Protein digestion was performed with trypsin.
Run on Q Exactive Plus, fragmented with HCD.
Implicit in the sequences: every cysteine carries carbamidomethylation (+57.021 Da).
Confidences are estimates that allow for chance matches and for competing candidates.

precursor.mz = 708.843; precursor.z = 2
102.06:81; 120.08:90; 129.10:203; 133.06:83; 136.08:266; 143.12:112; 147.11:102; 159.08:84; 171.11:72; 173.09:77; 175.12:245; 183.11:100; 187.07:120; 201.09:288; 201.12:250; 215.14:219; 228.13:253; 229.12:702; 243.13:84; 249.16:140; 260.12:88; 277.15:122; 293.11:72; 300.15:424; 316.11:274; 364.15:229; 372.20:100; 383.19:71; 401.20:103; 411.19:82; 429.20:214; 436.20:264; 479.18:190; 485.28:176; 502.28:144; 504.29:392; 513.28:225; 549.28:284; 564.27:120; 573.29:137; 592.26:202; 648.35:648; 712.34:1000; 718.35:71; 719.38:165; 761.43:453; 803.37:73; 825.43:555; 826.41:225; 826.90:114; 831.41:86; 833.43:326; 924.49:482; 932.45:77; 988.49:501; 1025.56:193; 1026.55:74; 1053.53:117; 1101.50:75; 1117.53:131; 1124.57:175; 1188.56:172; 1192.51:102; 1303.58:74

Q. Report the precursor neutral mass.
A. The expression (m/z − 1.00728) × 2 evaluates to 1415.671 Da.

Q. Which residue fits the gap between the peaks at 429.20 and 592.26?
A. For a gap of 163.06, the match is tyrosine (Y), with residue mass 163.06.

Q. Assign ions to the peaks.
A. 175.12 is y1 +R | 436.20 is y3 +NM[Oxidation] | 549.28 is y4 +I | 712.34 is y5 +Y | 825.43 is y6 +I | 988.49 is y7 +Y | 1117.53 is y8 +E | 1188.56 is y9 +A | 229.12 is b2 +LD | 300.15 is b3 +A | 429.20 is b4 +E | 592.26 is b5 +Y | 372.20 is y3-CH4SO | 485.28 is y4-CH4SO | 648.35 is y5-CH4SO | 761.43 is y6-CH4SO | 924.49 is y7-CH4SO | 1053.53 is y8-CH4SO | 1124.57 is y9-CH4SO | 411.19 is b4-H2O | 201.12 is a2 | 401.20 is a4 | 564.27 is a5 | 159.08 is DA-CO internal | 173.09 is AE-CO internal | 187.07 is DA internal | 201.09 is AE internal | 228.13 is IN internal | 249.16 is YI-CO internal | 277.15 is YI internal | 293.11 is EY internal | 316.11 is DAE internal | 364.15 is AEY internal | 479.18 is DAEY internal | 102.06 is imm(E) | 136.08 is imm(Y)

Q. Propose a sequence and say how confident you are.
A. LDAEYIYINM[Oxidation]R (99%)

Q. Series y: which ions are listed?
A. y1, y3, y4, y5, y6, y7, y8 and y9.

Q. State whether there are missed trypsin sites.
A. None.

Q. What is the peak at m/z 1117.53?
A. m/z 1117.53: y8, the last 8 residues (EYIYINMR), charge 1+.

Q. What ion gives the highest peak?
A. The ion at m/z 712.34 is y5, corresponding to the last 5 residues (YINMR), charge 1+.